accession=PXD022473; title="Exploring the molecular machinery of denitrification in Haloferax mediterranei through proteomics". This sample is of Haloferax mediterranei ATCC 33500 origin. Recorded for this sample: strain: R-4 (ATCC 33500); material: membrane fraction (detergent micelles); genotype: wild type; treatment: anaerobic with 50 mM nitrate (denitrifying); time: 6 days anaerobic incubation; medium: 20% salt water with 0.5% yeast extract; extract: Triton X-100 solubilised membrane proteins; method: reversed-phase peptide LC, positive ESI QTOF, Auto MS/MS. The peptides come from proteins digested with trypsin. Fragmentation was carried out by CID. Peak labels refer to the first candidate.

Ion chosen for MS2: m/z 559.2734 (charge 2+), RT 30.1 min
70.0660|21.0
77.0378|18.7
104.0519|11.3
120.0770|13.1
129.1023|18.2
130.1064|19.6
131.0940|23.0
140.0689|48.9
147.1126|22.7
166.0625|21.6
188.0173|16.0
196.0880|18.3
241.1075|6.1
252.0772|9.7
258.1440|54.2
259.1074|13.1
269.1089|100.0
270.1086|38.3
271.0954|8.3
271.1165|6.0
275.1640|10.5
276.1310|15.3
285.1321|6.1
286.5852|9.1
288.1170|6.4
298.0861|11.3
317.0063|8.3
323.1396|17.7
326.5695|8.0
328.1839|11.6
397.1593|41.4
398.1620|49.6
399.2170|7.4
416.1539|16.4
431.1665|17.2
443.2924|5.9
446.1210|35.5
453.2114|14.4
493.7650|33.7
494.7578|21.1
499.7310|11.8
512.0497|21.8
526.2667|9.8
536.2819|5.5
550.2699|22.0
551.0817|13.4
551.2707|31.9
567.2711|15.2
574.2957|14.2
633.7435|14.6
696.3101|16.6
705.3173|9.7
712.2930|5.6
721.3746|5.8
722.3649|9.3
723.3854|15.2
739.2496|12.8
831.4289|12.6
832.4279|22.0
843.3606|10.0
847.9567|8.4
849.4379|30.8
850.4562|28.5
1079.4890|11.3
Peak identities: y1 +K at 147.1126, y6 at 721.3746, y7 +Q at 849.4379, y8++ +H at 493.7650, b2 +MH at 269.1089, b3 +Q at 397.1593, b5 +GI at 567.2711, b6 +E at 696.3101, y1-H2O at 129.1023, y2-NH3 at 258.1440, y7-H2O at 831.4289, y7-NH3 at 832.4279, a2 at 241.1075, p-H2O++ at 550.2699, Imm-M at 104.0519
Assignment: MHQGIEFQK (very strong)
Modifications: none | Elemental formula: C49H76N14O14S | Precursor mass error: -5.7 ppm | Share of listed intensity explained: 35% | Taxon: Haloferax mediterranei | Neutral mass: 1116.532 Da | Cleavage: one end was not made by the enzyme